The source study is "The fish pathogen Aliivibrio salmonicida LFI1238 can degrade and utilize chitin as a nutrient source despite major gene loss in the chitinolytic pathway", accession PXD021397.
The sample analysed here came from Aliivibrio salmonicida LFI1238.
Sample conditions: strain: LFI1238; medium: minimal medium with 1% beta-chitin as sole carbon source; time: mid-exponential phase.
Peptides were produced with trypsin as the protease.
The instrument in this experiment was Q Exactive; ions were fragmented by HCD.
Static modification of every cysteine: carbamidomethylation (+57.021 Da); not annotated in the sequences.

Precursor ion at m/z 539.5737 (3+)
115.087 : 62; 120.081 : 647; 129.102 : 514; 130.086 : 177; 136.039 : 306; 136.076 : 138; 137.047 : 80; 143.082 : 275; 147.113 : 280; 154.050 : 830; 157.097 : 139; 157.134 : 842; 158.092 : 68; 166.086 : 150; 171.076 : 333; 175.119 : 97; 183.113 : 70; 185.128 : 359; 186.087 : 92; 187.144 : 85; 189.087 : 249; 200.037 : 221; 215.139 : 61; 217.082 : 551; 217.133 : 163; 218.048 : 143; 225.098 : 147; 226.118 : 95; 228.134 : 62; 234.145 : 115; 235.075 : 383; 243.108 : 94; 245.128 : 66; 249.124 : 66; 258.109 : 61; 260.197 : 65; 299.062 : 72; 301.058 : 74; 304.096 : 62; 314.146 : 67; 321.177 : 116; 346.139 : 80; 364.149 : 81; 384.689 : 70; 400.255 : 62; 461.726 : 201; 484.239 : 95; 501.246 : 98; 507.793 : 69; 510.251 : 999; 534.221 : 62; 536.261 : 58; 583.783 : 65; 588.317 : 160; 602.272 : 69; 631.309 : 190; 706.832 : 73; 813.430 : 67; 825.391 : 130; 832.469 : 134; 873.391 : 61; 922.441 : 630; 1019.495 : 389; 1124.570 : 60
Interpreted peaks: imm F at 120.081, y1-H2O at 129.102, y1-NH3 at 130.086, imm Y at 136.076, y1 at 147.113, b2-CH4SO at 171.076, y2 at 234.145, b2 at 235.075, b3-CH4SO at 258.109, b3-H2O at 304.096, y3 at 321.177, int(SEF-H2O) at 346.139, int(SEF) at 364.149, y6^2+ at 384.689, y8^2+ at 461.726, y4 at 484.239, y9-H2O^2+ at 501.246, y9^2+ at 510.251, b5-CH4SO at 534.221, int(PPGHF) at 536.261, y10^2+ at 583.783, int(PGHFY) at 602.272, y5 at 631.309, y7 at 825.391, y8 at 922.441, y9 at 1019.495
Likeliest peptide: SM(+15.99)SEFPPGHFYSSK, 99%
Chemical formula: C73H101N17O23S | Monoisotopic mass: 1615.6977 Da | Error: +1.0 ppm | Intensity explained: 49% | Cleavages seen: 11 of 13 | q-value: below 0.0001 | Species: Aliivibrio salmonicida | Precursor neutral mass: 1615.699 Da | Residues whose order the peaks leave open: S1-M2, S3-E4